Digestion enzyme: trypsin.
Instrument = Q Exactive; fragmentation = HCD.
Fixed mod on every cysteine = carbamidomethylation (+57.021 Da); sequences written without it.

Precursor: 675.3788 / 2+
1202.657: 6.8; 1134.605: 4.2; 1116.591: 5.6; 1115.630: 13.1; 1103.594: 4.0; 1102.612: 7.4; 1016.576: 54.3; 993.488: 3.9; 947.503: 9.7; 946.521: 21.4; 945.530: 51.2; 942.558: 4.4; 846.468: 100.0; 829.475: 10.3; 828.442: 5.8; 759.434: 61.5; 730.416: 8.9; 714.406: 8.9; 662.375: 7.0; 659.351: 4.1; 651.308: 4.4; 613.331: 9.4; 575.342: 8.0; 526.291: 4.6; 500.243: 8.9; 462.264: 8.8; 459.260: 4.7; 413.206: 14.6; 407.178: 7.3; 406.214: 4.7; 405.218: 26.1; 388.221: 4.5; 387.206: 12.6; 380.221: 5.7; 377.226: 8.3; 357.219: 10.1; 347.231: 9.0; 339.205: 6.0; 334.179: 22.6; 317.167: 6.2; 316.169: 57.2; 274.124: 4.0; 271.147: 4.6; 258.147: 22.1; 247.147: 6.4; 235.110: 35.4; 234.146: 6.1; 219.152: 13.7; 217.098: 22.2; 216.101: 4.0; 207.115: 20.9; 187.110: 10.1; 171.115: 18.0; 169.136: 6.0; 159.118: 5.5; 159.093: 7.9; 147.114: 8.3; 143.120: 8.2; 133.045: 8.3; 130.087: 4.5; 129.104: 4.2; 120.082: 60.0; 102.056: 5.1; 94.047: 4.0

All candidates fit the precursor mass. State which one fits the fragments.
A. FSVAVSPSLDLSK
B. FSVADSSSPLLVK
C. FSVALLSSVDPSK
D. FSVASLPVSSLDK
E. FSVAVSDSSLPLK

A, i.e. FSVAVSPSLDLSK.

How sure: 99%
Assigned peaks:
immonium F	120.08
y1-H2O	129.10
y1-NH3	130.09
internal VA-CO	143.12
y1	147.11
internal VA	171.12
internal SV	187.11
a2	207.12
b2-H2O	217.10
y2	234.15
b2	235.11
internal SVA	258.15
b3-H2O	316.17
b3	334.18
y3	347.23
internal SVAV	357.22
y7²⁺	380.22
b4-H2O	387.21
b4	405.22
internal PSLD	413.21
y4	462.26
internal PSLDL	526.29
y5	575.34
y6	662.38
y7	759.43
y8-H2O	828.44
y8	846.47
y9	945.53
y10	1016.58
y11	1115.63
b11	1116.59
y12	1202.66